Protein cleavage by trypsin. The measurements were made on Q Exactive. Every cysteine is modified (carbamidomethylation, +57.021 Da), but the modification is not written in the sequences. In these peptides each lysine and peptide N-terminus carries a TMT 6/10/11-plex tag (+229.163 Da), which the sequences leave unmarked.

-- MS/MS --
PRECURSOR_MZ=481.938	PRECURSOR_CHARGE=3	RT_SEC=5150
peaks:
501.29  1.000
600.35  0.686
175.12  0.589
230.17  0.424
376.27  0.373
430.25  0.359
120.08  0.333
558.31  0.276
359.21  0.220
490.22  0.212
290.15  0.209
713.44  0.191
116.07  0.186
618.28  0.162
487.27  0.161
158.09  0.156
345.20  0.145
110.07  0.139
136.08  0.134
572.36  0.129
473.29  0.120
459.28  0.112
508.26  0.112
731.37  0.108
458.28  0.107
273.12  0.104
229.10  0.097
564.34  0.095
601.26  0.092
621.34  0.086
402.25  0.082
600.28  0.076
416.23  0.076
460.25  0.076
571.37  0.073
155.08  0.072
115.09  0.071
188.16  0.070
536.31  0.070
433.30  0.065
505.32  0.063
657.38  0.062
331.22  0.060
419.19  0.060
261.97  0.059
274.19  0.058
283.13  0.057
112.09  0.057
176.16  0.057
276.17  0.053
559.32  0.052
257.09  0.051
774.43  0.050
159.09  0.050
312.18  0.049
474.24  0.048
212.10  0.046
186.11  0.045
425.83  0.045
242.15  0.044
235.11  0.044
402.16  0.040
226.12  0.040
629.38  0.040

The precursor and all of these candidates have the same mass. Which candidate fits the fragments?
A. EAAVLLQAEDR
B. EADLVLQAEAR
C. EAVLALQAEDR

Candidate A.

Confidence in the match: very high
Annotated peaks:
175.12 → y1 +R
290.15 → y2 +D
419.19 → y3 +E
490.22 → y4 +A
618.28 → y5 +Q
731.37 → y6 +L
359.21 → b1 +E
430.25 → b2 +A
501.29 → b3 +A
600.35 → b4 +V
713.44 → b5 +L
158.09 → y1-17
273.12 → y2-17
402.16 → y3-17
600.28 → y5-18
601.26 → y5-17
331.22 → a1
402.25 → a2
473.29 → a3
572.36 → a4
242.15 → internal-LQ
112.09 → immonium R-17
230.17 → cleaved tag